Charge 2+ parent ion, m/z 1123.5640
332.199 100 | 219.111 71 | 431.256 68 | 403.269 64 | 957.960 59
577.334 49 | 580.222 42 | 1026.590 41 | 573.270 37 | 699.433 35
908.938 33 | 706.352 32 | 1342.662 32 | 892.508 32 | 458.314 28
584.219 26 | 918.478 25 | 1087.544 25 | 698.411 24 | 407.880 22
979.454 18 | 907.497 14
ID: AFLVPAVGHEWMAEMVAYPK
Estimated confidence: 90%
Elemental formula: C106H156N24O26S2
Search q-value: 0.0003
Protein: Uncharacterized protein (CCNA_02986, A0A0H3CB51)
Stretches of unproven order: A1-F2, V4-V7, G8-H9, E10-M15, V16-K20
Peak annotations:
  577.33 y5
  957.96 y17^2
  219.11 b2
  332.20 b3
  698.41 b7
  892.51 b9

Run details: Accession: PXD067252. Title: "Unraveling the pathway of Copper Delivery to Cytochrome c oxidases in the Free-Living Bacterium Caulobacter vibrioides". Material from Caulobacter vibrioides NA1000 was analysed. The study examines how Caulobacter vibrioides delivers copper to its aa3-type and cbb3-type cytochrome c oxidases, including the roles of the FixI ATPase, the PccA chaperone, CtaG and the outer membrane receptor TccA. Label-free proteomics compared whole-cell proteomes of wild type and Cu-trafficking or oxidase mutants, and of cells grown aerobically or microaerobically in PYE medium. Recorded for this sample: strain: NA1000; material: whole cells. The digestion used trypsin. The measurements were made on timsTOF Pro.